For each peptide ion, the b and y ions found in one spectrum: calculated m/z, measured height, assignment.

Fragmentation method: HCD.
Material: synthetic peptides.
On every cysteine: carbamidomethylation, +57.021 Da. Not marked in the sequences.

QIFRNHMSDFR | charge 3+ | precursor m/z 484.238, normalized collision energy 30
175.119 = 9 y1
242.150 = 1 b2
322.187 = 100 y2
396.677 = 3 y6++
398.714 = 5 b6++
437.214 = 3 y3
524.246 = 28 y4
531.749 = 3 y8++
545.319 = 2 b4
565.264 = 3 b9++
605.283 = 27 y9++
655.287 = 20 y5
659.362 = 5 b5
661.825 = 8 y10++
796.421 = 5 b6

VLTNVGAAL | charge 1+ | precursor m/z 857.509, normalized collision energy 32
203.139 = 9 y2
213.160 = 59 b2
314.207 = 26 b3
428.250 = 100 b4
430.266 = 19 y5
527.319 = 67 b5
655.377 = 19 b7
726.414 = 24 b8

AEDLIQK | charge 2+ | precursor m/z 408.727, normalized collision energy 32
147.113 = 28 y1
201.087 = 67 b2
275.171 = 69 y2
316.114 = 37 b3
388.255 = 48 y3
429.198 = 6 b4
501.340 = 28 y4
616.366 = 100 y5
745.409 = 28 y6

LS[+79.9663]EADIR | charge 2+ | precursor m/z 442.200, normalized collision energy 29
175.119 = 11 y1
281.090 = 4 b2
288.203 = 100 y2
403.230 = 11 y3
474.267 = 26 y4
603.310 = 15 y5
770.308 = 9 y6

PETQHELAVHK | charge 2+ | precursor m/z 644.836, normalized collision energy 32
147.113 = 34 y1
227.103 = 60 b2
284.172 = 100 y2
328.150 = 31 b3
383.240 = 18 y3
417.235 = 17 y7++
418.201 = 6 b7++
453.719 = 26 b8++
454.277 = 20 y4
456.209 = 21 b4
531.788 = 37 y9++
567.361 = 30 y5
571.783 = 26 b10++
593.268 = 25 b5
596.309 = 21 y10++
696.404 = 30 y6
722.310 = 42 b6
833.463 = 61 y7
835.394 = 29 b7
906.432 = 80 b8
961.521 = 9 y8
1005.500 = 83 b9
1062.569 = 34 y9
1142.559 = 8 b10

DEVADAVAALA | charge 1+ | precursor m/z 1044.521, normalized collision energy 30
245.077 = 34 b2
344.145 = 48 b3
415.182 = 42 b4
530.209 = 36 b5
601.246 = 100 b6
700.315 = 39 b7
771.352 = 51 b8
842.389 = 17 b9

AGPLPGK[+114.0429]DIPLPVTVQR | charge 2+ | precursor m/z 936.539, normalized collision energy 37
129.066 = 2 b2
175.119 = 14 y1
226.119 = 30 b3
303.178 = 6 y2
339.203 = 4 b4
503.294 = 6 y4
699.415 = 29 y6
767.441 = 10 y13++
812.499 = 5 y7
909.552 = 100 y8
1022.636 = 38 y9
1137.663 = 23 y10
1379.801 = 4 y11
1436.822 = 8 y12
1533.875 = 37 y13

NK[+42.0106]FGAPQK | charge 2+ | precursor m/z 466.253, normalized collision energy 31
147.113 = 14 y1
275.171 = 4 y2
285.156 = 66 b2
372.224 = 87 y3
409.232 = 6 y7++
432.224 = 10 b3
443.261 = 10 y4
489.246 = 2 b4
500.283 = 47 y5
560.283 = 6 b5
647.351 = 100 y6
657.336 = 23 b6
817.457 = 60 y7

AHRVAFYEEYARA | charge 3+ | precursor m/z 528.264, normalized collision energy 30
209.103 = 11 b2
232.640 = 8 b4++
240.632 = 6 y4++
246.156 = 12 y2
268.159 = 35 b5++
317.193 = 29 y3
341.693 = 49 b6++
365.204 = 7 b3
423.224 = 42 b7++
451.206 = 7 y7++
464.273 = 6 b4
480.257 = 74 y4
487.746 = 37 b8++
535.310 = 37 b5
552.267 = 13 b9++
609.299 = 100 y5
682.378 = 84 b6
687.844 = 26 y11++
738.342 = 92 y6
756.373 = 10 y12++
845.442 = 37 b7
901.405 = 31 y7
974.484 = 10 b8
1048.473 = 7 y8
1103.527 = 3 b9
1218.579 = 2 y10

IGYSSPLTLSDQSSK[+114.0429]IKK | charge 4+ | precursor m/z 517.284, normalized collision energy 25
147.113 = 2 y1
171.113 = 5 b2
275.208 = 2 y2
334.176 = 1 b3
416.570 = 2 y10+++
450.253 = 3 y11+++
466.780 = 2 y7++
508.240 = 9 b5
520.298 = 11 y13+++
524.293 = 7 y8++
549.309 = 1 y14+++
567.809 = 46 y9++
605.293 = 13 b6
624.351 = 37 y10++
640.674 = 3 b17+++
674.875 = 100 y11++
717.462 = 1 y5
718.377 = 6 b7
731.417 = 9 y12++
779.944 = 8 y13++
804.494 = 2 y6
819.425 = 2 b8
823.460 = 3 y14++
866.976 = 5 y15++
932.552 = 1 y7
1134.611 = 3 y9

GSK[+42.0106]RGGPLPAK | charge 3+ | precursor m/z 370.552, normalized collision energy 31
145.061 = 8 b2
147.113 = 43 y1
158.105 = 7 y3++
218.150 = 34 y2
236.137 = 2 b4++
263.173 = 6 y5++
264.648 = 7 b5++
293.159 = 6 b6++
315.203 = 100 y3
341.685 = 14 b7++
398.245 = 10 y8++
428.287 = 11 y4
471.267 = 6 b4
483.298 = 14 y9++
525.340 = 6 y5
526.814 = 4 y10++
528.289 = 21 b5
585.310 = 43 b6
639.382 = 1 y7
795.447 = 13 b8

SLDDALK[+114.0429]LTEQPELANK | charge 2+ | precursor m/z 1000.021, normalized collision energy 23
147.113 = 11 y1
261.156 = 36 y2
332.193 = 40 y3
445.277 = 19 y4
502.214 = 11 b5
615.298 = 30 b6
671.372 = 100 y6
749.417 = 15 y12++
784.936 = 17 y13++
799.431 = 34 y7
842.449 = 14 y14++
857.436 = 55 b7
928.473 = 34 y8
970.520 = 57 b8
1029.521 = 92 y9
1071.568 = 34 b9
1142.605 = 86 y10
1200.611 = 27 b10
1328.669 = 57 b11
1384.743 = 34 y11

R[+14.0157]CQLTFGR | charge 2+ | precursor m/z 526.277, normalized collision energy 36
175.119 = 100 y1
232.140 = 20 y2
286.652 = 3 b4++
331.155 = 10 b2
337.176 = 23 b5++
379.209 = 23 y3
441.219 = 11 y7++
459.213 = 41 b3
480.257 = 37 y4
572.297 = 44 b4
593.341 = 46 y5
673.345 = 73 b5
721.399 = 62 y6
820.413 = 31 b6
877.435 = 47 b7
881.430 = 82 y7